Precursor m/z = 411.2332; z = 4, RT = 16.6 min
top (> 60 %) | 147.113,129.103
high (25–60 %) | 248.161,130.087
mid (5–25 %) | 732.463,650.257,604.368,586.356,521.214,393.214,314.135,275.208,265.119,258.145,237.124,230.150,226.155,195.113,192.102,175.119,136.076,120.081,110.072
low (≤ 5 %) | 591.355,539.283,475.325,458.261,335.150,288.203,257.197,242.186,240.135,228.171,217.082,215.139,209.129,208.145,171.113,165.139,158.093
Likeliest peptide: KPPTDEELKETVKK
Confidence in the match: 99%
PTMs: none
Formula: C72H124N18O25
Calculated monoisotopic mass: 1640.8985 Da
Error: +3.2 ppm
Explained intensity: 53%
Backbone bonds with an ion: 7 of 13
From protein: Protein DEK (Dek, Q7TNV0)
Position in protein: 323-336
Organism: Mus musculus
Neutral mass: 1640.904 Da
Order not shown by the fragments: K1-P2, P3-D5, E6-L8, T11-V12
Marked peaks: 129.103 (y1-H2O), 147.113 (y1), 130.087 (y1-NH3), 226.155 (b2), 275.208 (y2), 604.368 (y5), 586.356 (y5-H2O), 314.135 (int PTD), 732.463 (y6), 209.129 (b2-NH3), 539.283 (b5), 475.325 (y4), 458.261 (int KETV), 208.145 (b2-H2O), 257.197 (y2-H2O)

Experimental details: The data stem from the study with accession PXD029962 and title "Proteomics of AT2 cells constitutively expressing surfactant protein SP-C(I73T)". This sample is of Mus musculus origin. Experimental condition: strain: C57BL/6J; material: isolated lung alveolar type 2 cells; genotype: Sftpc I73T knock-in (I73T/CreERT). Enzyme used for proteolysis: trypsin. Peptides were fragmented with HCD and the spectra were recorded on Q Exactive HF.